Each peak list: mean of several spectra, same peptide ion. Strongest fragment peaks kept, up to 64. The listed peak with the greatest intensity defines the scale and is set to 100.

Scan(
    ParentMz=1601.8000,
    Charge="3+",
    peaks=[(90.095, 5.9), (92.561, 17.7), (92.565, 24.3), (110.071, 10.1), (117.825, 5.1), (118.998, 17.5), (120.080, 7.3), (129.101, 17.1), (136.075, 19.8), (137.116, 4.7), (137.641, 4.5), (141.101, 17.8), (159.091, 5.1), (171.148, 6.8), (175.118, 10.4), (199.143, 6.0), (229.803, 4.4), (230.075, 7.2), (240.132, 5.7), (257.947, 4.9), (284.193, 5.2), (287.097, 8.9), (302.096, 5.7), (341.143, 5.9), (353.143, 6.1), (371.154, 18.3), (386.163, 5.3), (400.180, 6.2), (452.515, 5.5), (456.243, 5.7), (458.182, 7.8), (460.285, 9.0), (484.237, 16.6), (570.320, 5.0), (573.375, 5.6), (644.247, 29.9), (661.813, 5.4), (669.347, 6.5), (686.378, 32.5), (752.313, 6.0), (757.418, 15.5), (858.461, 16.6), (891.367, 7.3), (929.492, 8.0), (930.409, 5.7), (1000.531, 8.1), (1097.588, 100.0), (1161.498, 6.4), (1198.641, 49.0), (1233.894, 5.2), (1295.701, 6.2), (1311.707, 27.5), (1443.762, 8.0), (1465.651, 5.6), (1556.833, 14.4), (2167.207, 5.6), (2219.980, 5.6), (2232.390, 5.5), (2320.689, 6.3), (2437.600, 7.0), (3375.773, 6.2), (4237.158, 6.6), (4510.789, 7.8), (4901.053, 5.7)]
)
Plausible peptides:
  VVNDGIKYVIGHLC(cam)SSSTQPASDIYEDEGILMITPAATAPELTAR (probable, 90%)
Chemical formula: C209H336N54O71S2 | Backbone bonds with an ion: 12 of 44 | Protein: Leu/Ile/Val-binding protein (livJ, P0AD96)
Peak labels:
mz,ion
110.071,immonium H
136.075,immonium Y
171.148,a2
175.118,y1
199.143,b2
230.075,int(ND)
240.132,int(PAA)
284.193,int(GIL)
287.097,int(NDG)
302.096,int(DEG)
371.154,int(PASD)
386.163,int(VNDG)
400.180,int(NDGI)
456.243,y9-H2O++
460.285,y4
484.237,int(PASDI)
669.347,y6-NH3
686.378,y6
757.418,y7
858.461,y8
929.492,y9
1000.531,y10
1097.588,y11
1198.641,y12
1295.701,b12
1311.707,y13

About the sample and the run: The sample was prepared from Escherichia coli. Fragmentation was done with HCD.